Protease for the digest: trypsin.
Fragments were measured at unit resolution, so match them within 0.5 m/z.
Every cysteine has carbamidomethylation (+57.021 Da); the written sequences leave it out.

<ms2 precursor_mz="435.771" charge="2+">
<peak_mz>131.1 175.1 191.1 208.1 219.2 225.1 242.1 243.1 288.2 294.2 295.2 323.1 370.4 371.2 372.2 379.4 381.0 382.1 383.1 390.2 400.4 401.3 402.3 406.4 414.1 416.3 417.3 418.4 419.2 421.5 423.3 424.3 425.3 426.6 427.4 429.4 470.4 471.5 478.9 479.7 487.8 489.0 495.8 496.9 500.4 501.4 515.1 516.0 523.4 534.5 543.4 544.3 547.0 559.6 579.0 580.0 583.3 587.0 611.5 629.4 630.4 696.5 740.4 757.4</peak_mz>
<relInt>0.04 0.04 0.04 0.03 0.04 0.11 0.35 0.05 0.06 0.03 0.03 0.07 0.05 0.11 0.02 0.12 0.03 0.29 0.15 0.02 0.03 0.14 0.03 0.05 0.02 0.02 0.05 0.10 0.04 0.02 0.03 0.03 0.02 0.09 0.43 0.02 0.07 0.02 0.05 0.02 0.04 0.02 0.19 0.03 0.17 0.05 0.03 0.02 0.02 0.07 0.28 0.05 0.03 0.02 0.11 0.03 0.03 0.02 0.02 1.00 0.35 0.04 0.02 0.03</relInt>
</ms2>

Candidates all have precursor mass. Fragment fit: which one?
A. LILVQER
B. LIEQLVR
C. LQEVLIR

Best fit: C

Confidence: very high
Peak labels:
  175.1 y1
  288.2 y2
  401.3 y3
  500.4 y4
  629.4 y5
  757.4 y6
  379.4 y6^2+
  242.1 b2
  371.2 b3
  470.4 b4
  583.3 b5
  696.5 b6
  611.5 y5-18
  740.4 y6-17
  225.1 b2-17
  426.6 precursor-18^2+
  372.2 b3 iso1
  402.3 y3 iso1
  471.5 b4 iso1
  501.4 y4 iso1
  630.4 y5 iso1